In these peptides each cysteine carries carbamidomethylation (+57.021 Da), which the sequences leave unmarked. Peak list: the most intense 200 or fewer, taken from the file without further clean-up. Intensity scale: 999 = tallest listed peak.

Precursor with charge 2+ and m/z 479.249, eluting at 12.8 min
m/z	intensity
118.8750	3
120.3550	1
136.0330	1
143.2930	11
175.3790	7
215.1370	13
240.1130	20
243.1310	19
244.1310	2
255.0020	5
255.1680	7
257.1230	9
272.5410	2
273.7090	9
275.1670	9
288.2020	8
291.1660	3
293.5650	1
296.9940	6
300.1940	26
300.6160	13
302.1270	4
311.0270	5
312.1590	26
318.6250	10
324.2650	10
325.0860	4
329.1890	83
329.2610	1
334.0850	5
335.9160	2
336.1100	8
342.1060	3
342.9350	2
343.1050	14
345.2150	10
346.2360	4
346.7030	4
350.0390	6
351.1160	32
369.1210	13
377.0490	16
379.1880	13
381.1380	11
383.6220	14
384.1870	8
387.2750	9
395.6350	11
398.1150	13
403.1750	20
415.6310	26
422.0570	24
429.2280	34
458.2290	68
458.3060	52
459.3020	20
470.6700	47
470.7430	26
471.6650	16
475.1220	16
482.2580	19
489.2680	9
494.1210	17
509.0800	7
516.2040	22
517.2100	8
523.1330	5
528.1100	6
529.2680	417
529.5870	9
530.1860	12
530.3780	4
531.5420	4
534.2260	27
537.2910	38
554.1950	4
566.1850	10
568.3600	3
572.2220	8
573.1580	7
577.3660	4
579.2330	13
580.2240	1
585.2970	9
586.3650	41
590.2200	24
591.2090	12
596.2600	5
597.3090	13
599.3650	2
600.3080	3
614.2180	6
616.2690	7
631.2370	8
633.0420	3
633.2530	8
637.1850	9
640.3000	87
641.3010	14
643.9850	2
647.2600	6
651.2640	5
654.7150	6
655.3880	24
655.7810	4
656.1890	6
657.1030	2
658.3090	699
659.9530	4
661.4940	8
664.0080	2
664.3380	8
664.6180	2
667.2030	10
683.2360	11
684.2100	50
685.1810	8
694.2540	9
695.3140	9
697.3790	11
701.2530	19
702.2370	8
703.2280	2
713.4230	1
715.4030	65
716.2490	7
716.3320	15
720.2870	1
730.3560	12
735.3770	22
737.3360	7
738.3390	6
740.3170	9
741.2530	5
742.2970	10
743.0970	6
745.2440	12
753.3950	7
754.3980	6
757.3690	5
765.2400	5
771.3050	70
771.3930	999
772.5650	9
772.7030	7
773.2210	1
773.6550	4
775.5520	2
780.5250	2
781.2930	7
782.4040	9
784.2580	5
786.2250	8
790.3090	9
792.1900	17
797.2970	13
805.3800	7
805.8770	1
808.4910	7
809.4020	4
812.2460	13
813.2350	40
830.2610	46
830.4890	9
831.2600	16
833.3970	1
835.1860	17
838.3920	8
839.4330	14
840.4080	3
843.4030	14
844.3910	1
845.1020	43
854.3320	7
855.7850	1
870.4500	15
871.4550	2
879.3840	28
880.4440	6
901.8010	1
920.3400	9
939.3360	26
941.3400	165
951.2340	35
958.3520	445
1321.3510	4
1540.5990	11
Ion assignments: int(LE-CO) 215.14, int(LE) 243.13, b3 300.19, y3-NH3 312.16, y3 329.19, b4 429.23, y4 458.23, precursor-NH3++ 470.74, b5-H2O 482.26, y5 529.27, y6-H2O 640.30, y6-H2O isotope 641.30, y6 658.31, y7-H2O 753.40, y7-H2O isotope 754.40, y7 771.39, y8 870.45, y8 isotope 871.46
Candidates, best first:
1. SVLEAEPGR	99%
Modifications: none
Calculated monoisotopic mass: 956.4927 Da
Matched intensity: 51%
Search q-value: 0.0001
Species: Periconia digitata
Precursor neutral mass: 956.483 Da

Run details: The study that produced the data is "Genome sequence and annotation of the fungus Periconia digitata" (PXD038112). organism=Periconia digitata. Conditions of this sample: strain: Y3 (CNCM I-4278); material: mycelium. Proteolysis was carried out with trypsin. The instrument in this experiment was timsTOF Pro.